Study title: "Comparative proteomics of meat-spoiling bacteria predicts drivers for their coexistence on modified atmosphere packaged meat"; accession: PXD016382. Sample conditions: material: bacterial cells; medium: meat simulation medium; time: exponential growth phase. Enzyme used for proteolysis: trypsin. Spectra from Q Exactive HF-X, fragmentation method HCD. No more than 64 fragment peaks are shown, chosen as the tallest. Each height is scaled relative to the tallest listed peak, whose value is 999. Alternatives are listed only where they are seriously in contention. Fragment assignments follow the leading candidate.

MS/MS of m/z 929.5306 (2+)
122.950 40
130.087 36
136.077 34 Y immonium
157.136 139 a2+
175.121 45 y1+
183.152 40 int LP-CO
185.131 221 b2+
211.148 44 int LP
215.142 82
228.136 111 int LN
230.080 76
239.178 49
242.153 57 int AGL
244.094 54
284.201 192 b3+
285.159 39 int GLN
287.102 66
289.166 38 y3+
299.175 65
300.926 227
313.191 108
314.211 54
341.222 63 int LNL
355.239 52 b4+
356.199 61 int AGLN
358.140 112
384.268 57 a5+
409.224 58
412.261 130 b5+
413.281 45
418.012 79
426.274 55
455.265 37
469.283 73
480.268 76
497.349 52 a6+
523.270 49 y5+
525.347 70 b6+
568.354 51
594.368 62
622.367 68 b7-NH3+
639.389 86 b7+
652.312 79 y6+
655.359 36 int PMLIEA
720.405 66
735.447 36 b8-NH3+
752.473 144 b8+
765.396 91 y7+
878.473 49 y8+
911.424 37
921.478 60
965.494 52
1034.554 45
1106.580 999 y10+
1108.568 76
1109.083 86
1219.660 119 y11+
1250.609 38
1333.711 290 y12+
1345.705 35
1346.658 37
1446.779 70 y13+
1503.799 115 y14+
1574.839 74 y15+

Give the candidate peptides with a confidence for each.
AIVAGLNLPMLIEAYGGR
Reliability: near certain, 99%

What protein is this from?
PTS system mannose-specific EIIAB component (KII88_09040, A0AB35G189, Leuconostoc gelidum), residues 88 to 105; it is shared, with other genes numbering 2.

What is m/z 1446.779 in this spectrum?
The peak at m/z 1446.779 is the ion y13+, which here means the last 13 residues (LNLPMLIEAYGGR), charge 1+.